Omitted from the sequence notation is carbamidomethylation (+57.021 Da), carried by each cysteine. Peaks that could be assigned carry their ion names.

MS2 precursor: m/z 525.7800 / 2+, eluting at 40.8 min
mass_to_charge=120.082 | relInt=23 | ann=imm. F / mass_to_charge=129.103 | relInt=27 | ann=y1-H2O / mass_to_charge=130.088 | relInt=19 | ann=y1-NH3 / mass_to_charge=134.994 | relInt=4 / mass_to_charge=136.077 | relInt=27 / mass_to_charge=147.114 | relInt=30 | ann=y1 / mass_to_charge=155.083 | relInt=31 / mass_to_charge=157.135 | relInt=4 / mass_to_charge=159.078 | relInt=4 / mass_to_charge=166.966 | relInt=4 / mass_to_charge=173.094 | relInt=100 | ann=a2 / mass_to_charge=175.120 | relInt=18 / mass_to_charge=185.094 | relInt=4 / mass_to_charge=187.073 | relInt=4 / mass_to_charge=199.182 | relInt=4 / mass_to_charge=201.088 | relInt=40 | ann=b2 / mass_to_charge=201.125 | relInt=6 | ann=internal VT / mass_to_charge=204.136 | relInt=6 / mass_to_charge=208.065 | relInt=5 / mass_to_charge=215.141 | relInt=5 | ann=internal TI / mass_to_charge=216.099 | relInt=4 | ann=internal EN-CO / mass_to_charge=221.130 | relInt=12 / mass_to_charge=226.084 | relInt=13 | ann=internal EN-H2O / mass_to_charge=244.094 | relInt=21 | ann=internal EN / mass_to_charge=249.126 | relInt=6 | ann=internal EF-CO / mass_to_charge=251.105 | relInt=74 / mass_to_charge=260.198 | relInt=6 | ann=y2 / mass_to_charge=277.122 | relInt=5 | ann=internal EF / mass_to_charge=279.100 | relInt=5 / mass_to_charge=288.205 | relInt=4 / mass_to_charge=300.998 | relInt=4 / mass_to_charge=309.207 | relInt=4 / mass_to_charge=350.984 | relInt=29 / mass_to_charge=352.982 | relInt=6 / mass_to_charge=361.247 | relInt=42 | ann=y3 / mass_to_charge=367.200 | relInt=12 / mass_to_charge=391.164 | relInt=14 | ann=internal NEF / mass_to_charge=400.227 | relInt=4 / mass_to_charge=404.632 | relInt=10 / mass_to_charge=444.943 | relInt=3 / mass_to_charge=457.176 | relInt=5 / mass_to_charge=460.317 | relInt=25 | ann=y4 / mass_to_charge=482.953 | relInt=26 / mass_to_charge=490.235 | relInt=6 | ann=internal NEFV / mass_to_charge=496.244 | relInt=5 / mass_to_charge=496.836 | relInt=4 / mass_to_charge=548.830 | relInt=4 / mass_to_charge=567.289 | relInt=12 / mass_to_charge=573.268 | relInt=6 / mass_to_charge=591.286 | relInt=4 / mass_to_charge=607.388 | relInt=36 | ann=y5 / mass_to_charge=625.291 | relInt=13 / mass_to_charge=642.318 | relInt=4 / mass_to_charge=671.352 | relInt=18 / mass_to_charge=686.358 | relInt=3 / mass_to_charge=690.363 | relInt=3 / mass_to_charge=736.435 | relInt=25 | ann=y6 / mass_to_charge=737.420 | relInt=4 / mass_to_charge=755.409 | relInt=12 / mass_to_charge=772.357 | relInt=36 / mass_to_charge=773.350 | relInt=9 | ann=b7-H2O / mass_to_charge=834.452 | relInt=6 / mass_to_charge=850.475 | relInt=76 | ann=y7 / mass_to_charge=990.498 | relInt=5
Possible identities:
#1 AENEFVTIK (0.50)
#2 AENEFVTLK (0.50)
I/L variants: identical fragment masses.
Measured neutral mass: 1049.545 Da

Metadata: The biological source of the sample is Homo sapiens. Dissociation method: HCD.